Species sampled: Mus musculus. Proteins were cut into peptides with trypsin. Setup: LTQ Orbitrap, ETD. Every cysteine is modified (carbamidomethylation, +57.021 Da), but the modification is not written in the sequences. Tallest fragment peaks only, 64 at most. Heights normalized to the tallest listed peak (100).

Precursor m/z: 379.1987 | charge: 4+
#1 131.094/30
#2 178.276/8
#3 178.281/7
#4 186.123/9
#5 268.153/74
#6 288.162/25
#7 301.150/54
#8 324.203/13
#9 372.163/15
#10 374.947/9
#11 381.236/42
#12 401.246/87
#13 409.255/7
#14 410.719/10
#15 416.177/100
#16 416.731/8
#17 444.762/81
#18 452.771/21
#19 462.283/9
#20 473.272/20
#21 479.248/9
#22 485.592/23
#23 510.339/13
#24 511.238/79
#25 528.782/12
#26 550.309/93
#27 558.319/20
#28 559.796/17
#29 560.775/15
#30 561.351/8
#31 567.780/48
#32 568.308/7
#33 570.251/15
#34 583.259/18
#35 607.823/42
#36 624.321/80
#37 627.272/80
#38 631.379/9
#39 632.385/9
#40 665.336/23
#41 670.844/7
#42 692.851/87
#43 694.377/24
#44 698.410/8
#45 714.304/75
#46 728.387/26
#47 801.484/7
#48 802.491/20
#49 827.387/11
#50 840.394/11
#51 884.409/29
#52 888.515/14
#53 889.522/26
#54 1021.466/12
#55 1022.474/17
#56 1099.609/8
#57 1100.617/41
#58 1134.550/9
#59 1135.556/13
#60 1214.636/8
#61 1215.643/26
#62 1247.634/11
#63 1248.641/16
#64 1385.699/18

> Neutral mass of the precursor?
Result 1512.766 Da; calc: (m/z − 1.00728) × 4.

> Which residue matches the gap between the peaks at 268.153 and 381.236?
Gap of 113.083 observed, consistent with residue mass 113.084 for leucine or isoleucine (L/I).

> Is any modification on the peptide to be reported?
Nope.

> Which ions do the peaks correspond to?
131.09 z1; 186.12 c2; 268.15 z2; 301.15 c3; 381.24 z3; 401.25 z7(2+); 416.18 c4; 444.76 z8(2+); 473.27 z9(2+); 510.34 y4; 511.24 c11(2+); 550.31 z11(2+); 567.78 c12(2+); 570.25 c6; 607.82 z12(2+); 624.32 c13(2+); 627.27 c7; 631.38 z5; 632.39 z5+H; 665.34 z13(2+); 692.85 c14(2+); 714.30 c8; 801.48 z7; 802.49 z7+H; 827.39 c9; 884.41 c10; 888.52 z8; 889.52 z8+H; 1021.47 c11; 1099.61 z11; 1100.62 z11+H; 1134.55 c12; 1214.64 z12; 1215.64 z12+H; 1247.63 c13; 1248.64 c13 isotope

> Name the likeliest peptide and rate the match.
1. APDDGPGSLGHLLHK: 0.99

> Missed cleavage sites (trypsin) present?
None were missed.

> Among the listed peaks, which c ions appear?
c2, c3, c4, c6, c7, c8, c9, c10, c11, c12, c13 and c14.